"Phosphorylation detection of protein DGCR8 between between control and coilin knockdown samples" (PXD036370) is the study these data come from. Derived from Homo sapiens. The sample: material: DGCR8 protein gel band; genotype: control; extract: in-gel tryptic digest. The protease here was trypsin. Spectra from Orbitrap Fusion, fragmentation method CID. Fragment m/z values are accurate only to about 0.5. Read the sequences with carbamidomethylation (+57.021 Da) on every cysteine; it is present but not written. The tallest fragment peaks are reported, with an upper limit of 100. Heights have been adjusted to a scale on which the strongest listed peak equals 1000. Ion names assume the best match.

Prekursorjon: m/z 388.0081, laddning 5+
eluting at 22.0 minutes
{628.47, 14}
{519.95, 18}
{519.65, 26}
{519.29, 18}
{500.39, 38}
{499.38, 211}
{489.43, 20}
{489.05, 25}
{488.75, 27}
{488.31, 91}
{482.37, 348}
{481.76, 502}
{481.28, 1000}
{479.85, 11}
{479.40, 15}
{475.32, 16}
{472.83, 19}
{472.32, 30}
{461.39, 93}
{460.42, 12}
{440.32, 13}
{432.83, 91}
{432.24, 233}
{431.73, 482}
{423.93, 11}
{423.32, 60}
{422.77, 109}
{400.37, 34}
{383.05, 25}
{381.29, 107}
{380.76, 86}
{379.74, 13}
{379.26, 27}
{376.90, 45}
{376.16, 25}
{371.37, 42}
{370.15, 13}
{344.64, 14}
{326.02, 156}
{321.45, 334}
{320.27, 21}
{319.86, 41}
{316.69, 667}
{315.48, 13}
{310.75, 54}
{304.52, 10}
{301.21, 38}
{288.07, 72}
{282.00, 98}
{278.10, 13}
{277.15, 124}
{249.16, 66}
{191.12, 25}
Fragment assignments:
381.29 → b3+
191.12 → b3++
431.73 → b8++
488.31 → b9++
326.02 → b9+++
249.16 → b2-NH3+
422.77 → b8-H2O++
Suggested sequence: KHDPPLSSIPCLH[Oxidation]YKK
Reliability: 0.30
Neutral mass: 1935.004 Da